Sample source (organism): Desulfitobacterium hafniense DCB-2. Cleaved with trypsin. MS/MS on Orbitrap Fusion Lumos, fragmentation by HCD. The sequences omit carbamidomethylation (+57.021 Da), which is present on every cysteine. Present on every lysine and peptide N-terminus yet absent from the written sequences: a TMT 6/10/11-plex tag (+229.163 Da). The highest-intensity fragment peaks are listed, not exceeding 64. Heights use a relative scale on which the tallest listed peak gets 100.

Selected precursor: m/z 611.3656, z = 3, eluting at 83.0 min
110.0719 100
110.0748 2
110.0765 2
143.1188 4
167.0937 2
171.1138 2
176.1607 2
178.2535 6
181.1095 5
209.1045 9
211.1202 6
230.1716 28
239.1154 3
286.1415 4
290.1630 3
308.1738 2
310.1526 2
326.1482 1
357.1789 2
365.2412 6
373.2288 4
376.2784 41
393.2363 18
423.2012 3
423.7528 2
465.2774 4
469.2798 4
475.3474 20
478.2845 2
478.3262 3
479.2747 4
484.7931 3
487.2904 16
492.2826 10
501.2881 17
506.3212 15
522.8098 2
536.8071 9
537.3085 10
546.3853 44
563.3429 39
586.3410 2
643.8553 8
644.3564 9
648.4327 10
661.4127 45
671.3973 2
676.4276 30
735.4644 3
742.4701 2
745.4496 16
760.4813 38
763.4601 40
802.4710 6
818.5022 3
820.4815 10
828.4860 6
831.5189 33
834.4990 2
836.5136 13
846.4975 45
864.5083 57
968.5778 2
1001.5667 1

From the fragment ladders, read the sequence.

For precursor m/z 611.3656 and charge 3+: neutral mass 1831.075 Da.

Start at 19.018 (water plus a proton) and follow the y series from the C-terminus:
y1 376.2784: +357.2606 = K(+229.16)
y2 475.3474: +99.0690 = V
y3 546.3853: +71.0379 = A
y4 661.4127: +115.0274 = D
y5 760.4813: +99.0686 = V
y6 831.5189: +71.0376 = A
y7 968.5778: +137.0589 = H
From the end of the y ladder to the whole peptide (MH+): 863.50 = residues left unassigned

Take a proton (1.007) as the start and read the b series from the N-terminus:
b1 393.2363: +392.2290 = Y with the terminal +229.16
b2 506.3212: +113.0849 = L/I
b3 563.3429: +57.0217 = G
b4 676.4276: +113.0847 = L/I
b5 763.4601: +87.0325 = S
b6 864.5083: +101.0482 = T
b7 1001.5667: +137.0584 = H

Calculated mass 1831.061 Da; matched peptide YIGISTHAVDAVK. The masses do not tell L from I, so that choice is not read from the ladders.

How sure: 0.99
Assignments:
- 110.0719: immonium H
- 143.1188: int. IG-CO
- 171.1138: int. IG
- 181.1095: int. HA-CO
- 209.1045: int. HA
- 211.1202: int. TH-CO
- 230.1716: cleaved tag
- 239.1154: int. TH
- 286.1415: int. AVD
- 308.1738: int. HAV
- 310.1526: int. THA
- 326.1482: int. STH
- 357.1789: int. AVDA
- 365.2412: a1
- 376.2784: y1
- 393.2363: b1
- 423.2012: int. HAVD
- 475.3474: y2
- 478.3262: a2
- 484.7931: y7(2+)
- 492.2826: b7-H2O(2+)
- 501.2881: b7(2+)
- 506.3212: b2
- 536.8071: b8(2+)
- 537.3085: b8(2+) isotope
- 546.3853: y3
- 563.3429: b3
- 586.3410: b9(2+)
- 643.8553: b10(2+)
- 644.3564: b10(2+) isotope
- 648.4327: a4
- 661.4127: y4
- 676.4276: b4
- 735.4644: a5
- 742.4701: y5-H2O
- 745.4496: b5-H2O
- 760.4813: y5
- 763.4601: b5
- 831.5189: y6
- 836.5136: a6
- 846.4975: b6-H2O
- 864.5083: b6
- 968.5778: y7
- 1001.5667: b7